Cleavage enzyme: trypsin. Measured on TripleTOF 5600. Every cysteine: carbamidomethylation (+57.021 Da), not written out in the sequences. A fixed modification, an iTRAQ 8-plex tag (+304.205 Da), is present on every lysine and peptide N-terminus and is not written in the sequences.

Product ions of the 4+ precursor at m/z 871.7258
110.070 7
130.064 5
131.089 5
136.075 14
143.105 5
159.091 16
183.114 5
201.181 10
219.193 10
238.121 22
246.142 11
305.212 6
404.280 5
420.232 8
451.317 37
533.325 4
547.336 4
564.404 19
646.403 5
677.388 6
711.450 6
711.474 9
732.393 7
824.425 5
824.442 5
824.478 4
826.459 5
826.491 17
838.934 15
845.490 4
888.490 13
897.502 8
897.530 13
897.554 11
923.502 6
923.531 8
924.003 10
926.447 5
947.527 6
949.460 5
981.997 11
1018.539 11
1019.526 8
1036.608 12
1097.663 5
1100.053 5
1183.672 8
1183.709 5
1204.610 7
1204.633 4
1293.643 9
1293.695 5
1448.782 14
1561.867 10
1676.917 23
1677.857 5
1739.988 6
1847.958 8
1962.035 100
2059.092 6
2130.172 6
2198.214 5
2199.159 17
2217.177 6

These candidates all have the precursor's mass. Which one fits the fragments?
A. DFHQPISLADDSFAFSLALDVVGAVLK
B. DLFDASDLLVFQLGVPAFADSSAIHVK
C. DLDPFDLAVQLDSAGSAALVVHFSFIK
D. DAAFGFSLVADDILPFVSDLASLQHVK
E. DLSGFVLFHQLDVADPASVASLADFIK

Best fit: E

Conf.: 0.99
Fragment annotation: 451.32: y1+; 564.40: y2+; 711.47: y3+; 826.49: y4+; 897.53: y5+; 1097.66: y7+; 420.23: b1+; 533.33: b2+; 677.39: b4+; 824.44: b5+; 923.50: b6+; 1036.61: b7+; 1183.67: b8+; 1448.78: b10+; 1561.87: b11+; 1676.92: b12+; 888.49: b13++; 924.00: b14++; 1962.04: b15+; 2059.09: b16+; 2217.18: b18+; 2199.16: b18-H2O+; 1100.05: b18-H2O++; 110.07: H immonium; 305.21: whole tag